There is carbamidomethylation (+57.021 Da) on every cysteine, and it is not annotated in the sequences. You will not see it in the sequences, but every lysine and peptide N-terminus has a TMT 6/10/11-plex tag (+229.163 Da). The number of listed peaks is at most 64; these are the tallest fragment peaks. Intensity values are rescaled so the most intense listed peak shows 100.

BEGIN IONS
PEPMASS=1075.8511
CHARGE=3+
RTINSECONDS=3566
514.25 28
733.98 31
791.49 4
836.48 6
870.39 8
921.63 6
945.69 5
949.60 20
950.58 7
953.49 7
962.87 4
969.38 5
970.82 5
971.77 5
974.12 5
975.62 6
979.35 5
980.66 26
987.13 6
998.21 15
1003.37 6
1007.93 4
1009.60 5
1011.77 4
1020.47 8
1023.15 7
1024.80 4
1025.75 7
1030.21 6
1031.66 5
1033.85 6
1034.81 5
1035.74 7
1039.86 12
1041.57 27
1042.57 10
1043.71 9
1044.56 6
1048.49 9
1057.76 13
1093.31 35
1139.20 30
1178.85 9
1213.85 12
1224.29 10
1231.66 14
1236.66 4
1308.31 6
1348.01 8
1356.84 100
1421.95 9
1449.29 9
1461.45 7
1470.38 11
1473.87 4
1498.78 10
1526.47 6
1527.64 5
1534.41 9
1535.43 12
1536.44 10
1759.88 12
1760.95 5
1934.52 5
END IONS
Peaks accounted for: 514.25 (y5), 733.98 (y15 2+), 836.48 (b7), 870.39 (y9), 921.63 (a8), 949.60 (b8), 950.58 (b8 M+1), 980.66 (y31 3+), 998.21 (y21 2+), 1035.74 (b20 2+), 1041.57 (y11), 1042.57 (y11 M+1), 1093.31 (b21 2+), 1139.20 (y24 2+), 1178.85 (b23 2+), 1224.29 (y26 2+), 1231.66 (b11), 1356.84 (b27 2+), 1421.95 (y30 2+), 1449.29 (b29 2+), 1470.38 (y31 2+), 1526.47 (b31 2+), 1759.88 (b17), 1760.95 (b17 M+1)
Proposed sequence: GPP(ox)GPQGLPGQP(ox)GTAGEPGRDGNPGSDGQPGR (doubtful, 30%); another sequence or form (leaning, 70%)

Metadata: The sample originates from Mus musculus. Proteins were subjected to digestion with trypsin. The mass spectrometer used was Orbitrap Fusion Lumos, with CID as the fragmentation method. The fragment scans are low resolution (about ±0.5 m/z).